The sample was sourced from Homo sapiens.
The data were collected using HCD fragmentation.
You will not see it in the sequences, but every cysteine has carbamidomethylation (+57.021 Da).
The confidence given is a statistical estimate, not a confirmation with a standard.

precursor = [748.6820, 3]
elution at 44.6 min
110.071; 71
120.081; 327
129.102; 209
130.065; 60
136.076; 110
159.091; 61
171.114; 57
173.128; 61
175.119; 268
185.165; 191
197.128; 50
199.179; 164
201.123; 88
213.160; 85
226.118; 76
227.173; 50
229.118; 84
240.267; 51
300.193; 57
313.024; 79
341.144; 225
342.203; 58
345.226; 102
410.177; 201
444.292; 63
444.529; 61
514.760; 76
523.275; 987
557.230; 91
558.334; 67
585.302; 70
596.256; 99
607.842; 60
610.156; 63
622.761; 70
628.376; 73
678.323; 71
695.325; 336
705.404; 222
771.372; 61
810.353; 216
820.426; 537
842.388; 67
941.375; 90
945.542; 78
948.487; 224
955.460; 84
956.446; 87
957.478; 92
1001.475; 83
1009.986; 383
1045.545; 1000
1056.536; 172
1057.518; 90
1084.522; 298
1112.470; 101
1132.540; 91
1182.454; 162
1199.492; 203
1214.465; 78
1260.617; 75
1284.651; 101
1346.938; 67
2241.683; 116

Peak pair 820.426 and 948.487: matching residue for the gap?
The gap amounts to 128.061; the matching residue is glutamine (Q) at residue mass 128.059.

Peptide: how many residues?
The peptide is 20 residues long.

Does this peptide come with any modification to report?
None.

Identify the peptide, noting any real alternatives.
#1 SGHQWVDMNGSPQDFNVAVR [0.99]

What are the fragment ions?
110.071 imm H; 120.081 imm F; 159.091 imm W; 171.114 internal VA; 175.119 y1; 226.118 internal PQ; 341.144 internal PQD; 345.226 y3; 410.177 b4; 444.292 y4; 514.760 y9-NH3++; 523.275 y9++; 558.334 y5; 596.256 b5; 695.325 b6; 705.404 y6; 810.353 b7; 820.426 y7; 948.487 y8; 1045.545 y9; 1182.454 b11-NH3; 1199.492 b11

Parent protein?
Serine protease 23 (PRSS23, O95084), residues 341 to 360.

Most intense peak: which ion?
That peak, m/z 1045.545, is y9: the last 9 residues (PQDFNVAVR), charge 1+.

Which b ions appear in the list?
b4, b5, b6, b7 and b11.

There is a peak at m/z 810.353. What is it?
The ion observed at m/z 810.353 is b7. It represents the first 7 residues (SGHQWVD), charge 1+.